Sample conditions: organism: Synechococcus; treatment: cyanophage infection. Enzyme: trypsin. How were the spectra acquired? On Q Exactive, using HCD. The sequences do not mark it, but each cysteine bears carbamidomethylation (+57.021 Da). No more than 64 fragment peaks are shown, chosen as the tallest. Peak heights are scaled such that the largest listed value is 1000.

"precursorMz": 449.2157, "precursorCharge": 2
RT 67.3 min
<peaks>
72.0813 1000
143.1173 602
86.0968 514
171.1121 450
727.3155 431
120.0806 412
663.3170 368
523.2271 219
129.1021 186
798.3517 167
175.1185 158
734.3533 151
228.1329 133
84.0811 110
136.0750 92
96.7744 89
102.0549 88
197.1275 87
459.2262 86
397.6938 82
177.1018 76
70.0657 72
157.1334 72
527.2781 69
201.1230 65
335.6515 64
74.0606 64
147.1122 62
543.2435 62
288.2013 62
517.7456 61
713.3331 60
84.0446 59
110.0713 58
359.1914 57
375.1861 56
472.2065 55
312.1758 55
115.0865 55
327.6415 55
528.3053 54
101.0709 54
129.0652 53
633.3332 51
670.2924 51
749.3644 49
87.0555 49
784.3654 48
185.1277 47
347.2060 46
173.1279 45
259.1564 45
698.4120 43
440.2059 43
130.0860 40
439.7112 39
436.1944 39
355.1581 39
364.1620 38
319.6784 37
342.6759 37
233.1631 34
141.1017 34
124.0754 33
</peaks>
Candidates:
- VAGFSNM(+15.99)R	near certain, 99%
Mods: oxidation on M7 | Molecular formula: C37H60N12O12S | Calculated mass: 896.4174 Da | Error: -0.7 ppm | Intensity explained: 60% | Stretches of unproven order: N6-M7
Ions assigned: 175.1185 -> y1, 436.1944 -> y3, 523.2271 -> y4, 670.2924 -> y5, 335.6515 -> y5++, 727.3155 -> y6, 364.1620 -> y6++, 798.3517 -> y7, 171.1121 -> b2, 228.1329 -> b3, 459.2262 -> y4-CH4SO, 663.3170 -> y6-CH4SO, 355.1581 -> y6-H2O++, 734.3533 -> y7-CH4SO, 143.1173 -> a2, 440.2059 -> prec-H2O++, 101.0709 -> internal AG-CO, 129.0652 -> internal AG, 72.0813 -> immonium V, 87.0555 -> immonium N, 120.0806 -> immonium F